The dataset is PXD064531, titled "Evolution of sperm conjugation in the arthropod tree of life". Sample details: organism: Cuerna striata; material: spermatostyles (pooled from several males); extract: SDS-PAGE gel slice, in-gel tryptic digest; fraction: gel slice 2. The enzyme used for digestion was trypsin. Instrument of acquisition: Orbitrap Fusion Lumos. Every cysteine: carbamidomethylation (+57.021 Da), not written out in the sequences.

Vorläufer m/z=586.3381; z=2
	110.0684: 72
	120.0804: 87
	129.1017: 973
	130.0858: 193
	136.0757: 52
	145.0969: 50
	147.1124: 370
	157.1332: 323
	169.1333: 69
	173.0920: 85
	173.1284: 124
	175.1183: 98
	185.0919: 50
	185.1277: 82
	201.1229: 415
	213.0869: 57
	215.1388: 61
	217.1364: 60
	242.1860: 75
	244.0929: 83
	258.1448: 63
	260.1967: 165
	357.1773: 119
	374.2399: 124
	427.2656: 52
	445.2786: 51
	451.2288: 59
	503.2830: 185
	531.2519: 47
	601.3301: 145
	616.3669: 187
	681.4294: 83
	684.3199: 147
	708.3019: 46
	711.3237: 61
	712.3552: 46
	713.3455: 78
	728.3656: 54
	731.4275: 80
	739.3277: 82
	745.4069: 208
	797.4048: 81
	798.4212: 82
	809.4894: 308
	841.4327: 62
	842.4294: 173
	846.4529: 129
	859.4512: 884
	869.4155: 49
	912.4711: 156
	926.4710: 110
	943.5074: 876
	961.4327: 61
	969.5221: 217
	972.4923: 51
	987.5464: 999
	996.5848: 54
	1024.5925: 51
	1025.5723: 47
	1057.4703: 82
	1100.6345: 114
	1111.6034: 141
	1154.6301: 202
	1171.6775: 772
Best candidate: ALKNEIENLK
ID confidence: 0.99
Not ruled out: n/a
Mods: none | Molecular formula: C51H90N14O17 | Monoisotopic mass: 1170.6608 Da | Precursor mass error: +0.7 ppm | Cleavages seen: 9 of 9 | Neutral mass: 1170.662 Da | Order not fixed by the main ion series: none
Identified fragments:
	110.0684: 72 (unknown)
	120.0804: 87 (unknown)
	129.1017: 973 (y1-H2O)
	130.0858: 193 (y1-NH3)
	136.0757: 52 (unknown)
	145.0969: 50 (unknown)
	147.1124: 370 (y1)
	157.1332: 323 (a2)
	169.1333: 69 (unknown)
	173.0920: 85 (unknown)
	173.1284: 124 (unknown)
	175.1183: 98 (unknown)
	185.0919: 50 (unknown)
	185.1277: 82 (b2)
	201.1229: 415 (unknown)
	213.0869: 57 (unknown)
	215.1388: 61 (unknown)
	217.1364: 60 (unknown)
	242.1860: 75 (y2-H2O)
	244.0929: 83 (internal NE)
	258.1448: 63 (unknown)
	260.1967: 165 (y2)
	357.1773: 119 (internal NEI)
	374.2399: 124 (y3)
	427.2656: 52 (b4)
	445.2786: 51 (unknown)
	451.2288: 59 (unknown)
	503.2830: 185 (y4)
	531.2519: 47 (unknown)
	601.3301: 145 (unknown)
	616.3669: 187 (y5)
	681.4294: 83 (unknown)
	684.3199: 147 (unknown)
	708.3019: 46 (unknown)
	711.3237: 61 (unknown)
	712.3552: 46 (unknown)
	713.3455: 78 (unknown)
	728.3656: 54 (unknown)
	731.4275: 80 (unknown)
	739.3277: 82 (unknown)
	745.4069: 208 (y6)
	797.4048: 81 (unknown)
	798.4212: 82 (unknown)
	809.4894: 308 (unknown)
	841.4327: 62 (y7-H2O)
	842.4294: 173 (y7-NH3)
	846.4529: 129 (unknown)
	859.4512: 884 (y7)
	869.4155: 49 (unknown)
	912.4711: 156 (b8)
	926.4710: 110 (unknown)
	943.5074: 876 (unknown)
	961.4327: 61 (unknown)
	969.5221: 217 (unknown)
	972.4923: 51 (unknown)
	987.5464: 999 (y8)
	996.5848: 54 (unknown)
	1024.5925: 51 (unknown)
	1025.5723: 47 (b9)
	1057.4703: 82 (unknown)
	1100.6345: 114 (y9)
	1111.6034: 141 (unknown)
	1154.6301: 202 (unknown)
	1171.6775: 772 (unknown)